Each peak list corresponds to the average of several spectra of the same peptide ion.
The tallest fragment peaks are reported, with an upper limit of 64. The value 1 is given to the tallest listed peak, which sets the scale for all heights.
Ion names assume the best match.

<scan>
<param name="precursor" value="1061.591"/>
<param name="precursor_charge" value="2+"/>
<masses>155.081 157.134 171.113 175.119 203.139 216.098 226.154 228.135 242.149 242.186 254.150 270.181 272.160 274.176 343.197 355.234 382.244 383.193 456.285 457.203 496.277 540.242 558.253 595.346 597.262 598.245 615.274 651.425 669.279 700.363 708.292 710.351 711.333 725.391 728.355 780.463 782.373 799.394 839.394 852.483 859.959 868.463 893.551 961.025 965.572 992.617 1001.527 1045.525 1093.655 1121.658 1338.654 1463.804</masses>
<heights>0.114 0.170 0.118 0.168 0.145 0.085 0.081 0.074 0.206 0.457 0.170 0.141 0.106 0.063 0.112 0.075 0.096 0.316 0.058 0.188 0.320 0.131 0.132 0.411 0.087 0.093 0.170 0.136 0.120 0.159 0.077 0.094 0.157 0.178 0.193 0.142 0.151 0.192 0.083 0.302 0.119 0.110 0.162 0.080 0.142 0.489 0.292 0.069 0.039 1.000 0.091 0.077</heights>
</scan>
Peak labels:
203.139 → y2
274.176 → y3
1001.527 → y11
270.181 → b3
651.425 → b7
780.463 → b8
893.551 → b9
992.617 → b10
1121.658 → b11
1463.804 → b15
868.463 → b18^2
859.959 → b18-NH3^2
242.186 → a3
1093.655 → a11
242.149 → int GIA
254.150 → int PGV
272.160 → int TGI
343.197 → int TGIA
355.234 → int GIAL
382.244 → int KPGV
383.193 → int PGVE
457.203 → int PTSGN
496.277 → int PGVEL
558.253 → int PTSGNT
595.346 → int PGVELV
Candidates, best first: {"GVLKPGVELVEPTSGNTGIALA": "90%"}
Modified residues: none | Formula: C94H160N24O31 | Theoretical neutral mass: 2121.1681 Da | Matched intensity: 62% | Backbone bonds with an ion: 10 of 21 | Protein's organism: Escherichia coli | Order not fixed by the main ion series: G1-L3, K4-V7, P12-G15, N16-G18, L21-A22

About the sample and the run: Material from Escherichia coli was analysed. Ion dissociation was performed by HCD.